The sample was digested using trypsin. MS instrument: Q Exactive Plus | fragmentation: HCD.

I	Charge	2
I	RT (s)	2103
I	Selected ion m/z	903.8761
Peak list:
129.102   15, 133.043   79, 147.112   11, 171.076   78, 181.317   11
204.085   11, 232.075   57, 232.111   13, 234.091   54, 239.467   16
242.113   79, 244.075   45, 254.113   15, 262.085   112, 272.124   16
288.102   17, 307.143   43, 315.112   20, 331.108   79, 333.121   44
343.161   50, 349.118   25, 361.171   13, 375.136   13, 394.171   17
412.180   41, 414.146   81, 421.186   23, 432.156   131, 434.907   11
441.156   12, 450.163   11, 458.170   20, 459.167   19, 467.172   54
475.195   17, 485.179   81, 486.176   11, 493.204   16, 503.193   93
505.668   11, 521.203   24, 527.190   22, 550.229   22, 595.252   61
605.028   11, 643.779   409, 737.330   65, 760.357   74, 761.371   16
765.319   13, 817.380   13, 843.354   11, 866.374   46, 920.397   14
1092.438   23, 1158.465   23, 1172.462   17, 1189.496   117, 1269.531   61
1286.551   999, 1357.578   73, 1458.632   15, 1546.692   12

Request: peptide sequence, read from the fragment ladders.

The 2+ precursor ion, m/z 903.8761, has neutral mass 1805.738 Da.

Reading the y ions from the C-terminus, with water plus a proton (19.018) as the start:
y1 147.112: +128.094 = K
y2 307.143: +160.031 = C(+57.02)
y3 421.186: +114.043 = N
y4 550.229: +129.043 = E
y6 760.357: +210.128 = a gap (could be L/I + P, in either order)
y7 920.397: +160.040 = C(+57.02)
y8 1092.438: +172.041 = D(+57.02)
y9 1189.496: +97.058 = P
y10 1286.551: +97.055 = P
y11 1357.578: +71.027 = A
y12 1458.632: +101.054 = T
Delta mass, final y ion to intact peptide (MH+): 348.11 = an unresolved gap

Beginning at a proton (1.007), read the b ions from the N-terminus:
b2 262.085: +261.078 = a gap (could be C(+57.02) + T, or M(+15.99) + N, in either order)
b3 349.118: +87.033 = S
b4 450.163: +101.045 = T
b5 521.203: +71.040 = A

These steps get as far as {261.078}STAPPD(cam)C(cam){210.128}ENC(cam)K, leaving the gaps open.

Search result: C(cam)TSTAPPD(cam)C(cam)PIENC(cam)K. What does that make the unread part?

Gap 261.078 -> C(cam)T (261.078)
Gap 210.128 -> PI (210.137)
Calculated mass 1805.738 Da; observed 1805.738 Da.

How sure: good
Assigned peaks: 147.112: y_1, 307.143: y_2, 421.186: y_3, 550.229: y_4, 760.357: y_6, 920.397: y_7, 1092.438: y_8, 1189.496: y_9, 595.252: y_9²⁺, 1286.551: y_10, 643.779: y_10²⁺, 1357.578: y_11, 1458.632: y_12, 262.085: b_2, 349.118: b_3, 450.163: b_4, 521.203: b_5, 129.102: y_1-H2O, 1172.462: y_9-NH3, 1269.531: y_10-NH3, 244.075: b_2-H2O, 331.108: b_3-H2O, 432.156: b_4-H2O, 503.193: b_5-H2O, 133.043: a_1, 234.091: a_2, 493.204: a_5, 361.171: int. TSTA, 527.190: int. PPD(cam)C(cam), 737.330: int. PPD(cam)C(cam)PI